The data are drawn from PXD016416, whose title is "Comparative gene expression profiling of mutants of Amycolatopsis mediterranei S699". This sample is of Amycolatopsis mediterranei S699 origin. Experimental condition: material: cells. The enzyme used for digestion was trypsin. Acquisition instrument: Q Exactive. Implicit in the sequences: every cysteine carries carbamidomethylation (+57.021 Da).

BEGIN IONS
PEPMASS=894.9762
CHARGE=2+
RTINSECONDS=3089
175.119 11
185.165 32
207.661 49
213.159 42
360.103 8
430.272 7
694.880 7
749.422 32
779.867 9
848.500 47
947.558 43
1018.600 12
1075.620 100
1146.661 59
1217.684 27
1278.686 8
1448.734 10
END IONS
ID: LVEDDAAGAVVTFAGVVR [99%]
Modifications: none; Molecular formula: C79H129N21O26; Monoisotopic mass: 1787.9418 Da; Precursor mass error: -2.2 ppm; Intensity explained: 84%; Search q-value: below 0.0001; Source protein: Molybdenum cofactor biosynthesis protein B (RAM_43735, A0A9R0UDL0); Taxon: Amycolatopsis mediterranei; Residues the ladder does not order: L1-V2, E3-D5, T12-A14, G15-V17
Fragment assignments: 175.119 y1, 430.272 y4, 749.422 y7, 848.500 y8, 947.558 y9, 1018.600 y10, 1075.620 y11, 1146.661 y12, 1217.684 y13, 213.159 b2, 185.165 a2, 360.103 EDD internal